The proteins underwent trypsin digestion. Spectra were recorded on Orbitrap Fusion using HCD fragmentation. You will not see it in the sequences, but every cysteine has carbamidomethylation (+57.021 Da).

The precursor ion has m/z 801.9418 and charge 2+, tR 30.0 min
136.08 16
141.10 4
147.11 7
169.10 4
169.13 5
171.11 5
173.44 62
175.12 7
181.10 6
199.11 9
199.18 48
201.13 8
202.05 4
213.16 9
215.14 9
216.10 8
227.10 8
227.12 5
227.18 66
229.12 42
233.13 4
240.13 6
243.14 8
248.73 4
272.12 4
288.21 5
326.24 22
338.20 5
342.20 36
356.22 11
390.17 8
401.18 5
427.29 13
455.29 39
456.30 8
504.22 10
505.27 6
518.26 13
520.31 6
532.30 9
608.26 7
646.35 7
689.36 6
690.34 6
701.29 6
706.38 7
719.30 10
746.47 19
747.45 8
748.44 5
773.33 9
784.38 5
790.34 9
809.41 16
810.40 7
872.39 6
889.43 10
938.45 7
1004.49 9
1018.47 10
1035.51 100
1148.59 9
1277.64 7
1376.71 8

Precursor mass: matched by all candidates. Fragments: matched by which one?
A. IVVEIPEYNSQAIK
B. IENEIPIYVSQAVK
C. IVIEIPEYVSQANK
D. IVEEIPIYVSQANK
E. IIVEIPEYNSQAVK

Option E, IIVEIPEYNSQAVK. A count of matched b and y ions gives 2 for A, 3 for B, 11 for C, 5 for D and 13 for E.

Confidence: almost certain, 99%
Matched peaks:
Y immonium 136.08
y1 147.11
internal AV 171.11
internal PE-CO 199.11
a2 199.18
internal IV 213.16
internal SQ 216.10
internal PE 227.10
b2 227.18
internal VE 229.12
b3 326.24
internal IVE 342.20
internal NSQA 401.18
a4 427.29
b4 455.29
y9++ 518.26
y5 532.30
y6 646.35
internal PEYNSQ 719.30
y7 809.41
y8 938.45
y9-NH3 1018.47
y9 1035.51
y10 1148.59
y11 1277.64
y12 1376.71